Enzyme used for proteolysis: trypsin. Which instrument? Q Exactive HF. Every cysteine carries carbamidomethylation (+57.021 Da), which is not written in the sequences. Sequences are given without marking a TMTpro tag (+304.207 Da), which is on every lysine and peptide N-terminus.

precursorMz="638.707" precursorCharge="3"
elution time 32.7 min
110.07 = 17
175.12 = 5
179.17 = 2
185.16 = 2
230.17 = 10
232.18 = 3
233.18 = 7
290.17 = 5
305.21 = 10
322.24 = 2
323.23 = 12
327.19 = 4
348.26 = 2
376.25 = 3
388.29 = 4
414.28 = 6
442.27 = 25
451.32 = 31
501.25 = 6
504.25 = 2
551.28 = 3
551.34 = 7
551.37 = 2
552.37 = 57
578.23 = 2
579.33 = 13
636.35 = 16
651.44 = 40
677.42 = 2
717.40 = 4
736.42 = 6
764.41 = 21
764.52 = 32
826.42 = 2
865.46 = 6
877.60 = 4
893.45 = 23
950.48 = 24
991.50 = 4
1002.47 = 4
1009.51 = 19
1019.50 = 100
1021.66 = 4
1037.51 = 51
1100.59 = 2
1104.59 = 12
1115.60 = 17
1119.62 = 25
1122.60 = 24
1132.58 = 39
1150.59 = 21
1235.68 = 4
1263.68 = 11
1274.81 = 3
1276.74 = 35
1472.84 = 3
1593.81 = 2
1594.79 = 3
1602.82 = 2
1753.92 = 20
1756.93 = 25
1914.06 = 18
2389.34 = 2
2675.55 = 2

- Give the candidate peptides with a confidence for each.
  HHGQEGSILVTK (99%)

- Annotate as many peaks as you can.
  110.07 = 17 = imm(H)
175.12 = 5 = n/a
179.17 = 2 = n/a
185.16 = 2 = n/a
230.17 = 10 = n/a
232.18 = 3 = n/a
233.18 = 7 = n/a
290.17 = 5 = b2++
305.21 = 10 = intact tag
322.24 = 2 = n/a
323.23 = 12 = n/a
327.19 = 4 = n/a
348.26 = 2 = n/a
376.25 = 3 = n/a
388.29 = 4 = n/a
414.28 = 6 = a1
442.27 = 25 = b1
451.32 = 31 = y1
501.25 = 6 = n/a
504.25 = 2 = n/a
551.28 = 3 = n/a
551.34 = 7 = a2
551.37 = 2 = n/a
552.37 = 57 = y2
578.23 = 2 = n/a
579.33 = 13 = b2
636.35 = 16 = b3
651.44 = 40 = y3
677.42 = 2 = n/a
717.40 = 4 = n/a
736.42 = 6 = a4
764.41 = 21 = b4
764.52 = 32 = y4
826.42 = 2 = n/a
865.46 = 6 = a5
877.60 = 4 = y5
893.45 = 23 = b5
950.48 = 24 = b6
991.50 = 4 = n/a
1002.47 = 4 = n/a
1009.51 = 19 = a7
1019.50 = 100 = b7-H2O
1021.66 = 4 = y7
1037.51 = 51 = b7
1100.59 = 2 = n/a
1104.59 = 12 = n/a
1115.60 = 17 = n/a
1119.62 = 25 = n/a
1122.60 = 24 = a8
1132.58 = 39 = b8-H2O
1150.59 = 21 = b8
1235.68 = 4 = a9
1263.68 = 11 = b9
1274.81 = 3 = n/a
1276.74 = 35 = n/a
1472.84 = 3 = y11
1593.81 = 2 = n/a
1594.79 = 3 = n/a
1602.82 = 2 = n/a
1753.92 = 20 = n/a
1756.93 = 25 = n/a
1914.06 = 18 = n/a
2389.34 = 2 = n/a
2675.55 = 2 = n/a

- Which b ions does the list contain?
  b1, b2, b3, b4, b5, b6, b7, b8 and b9.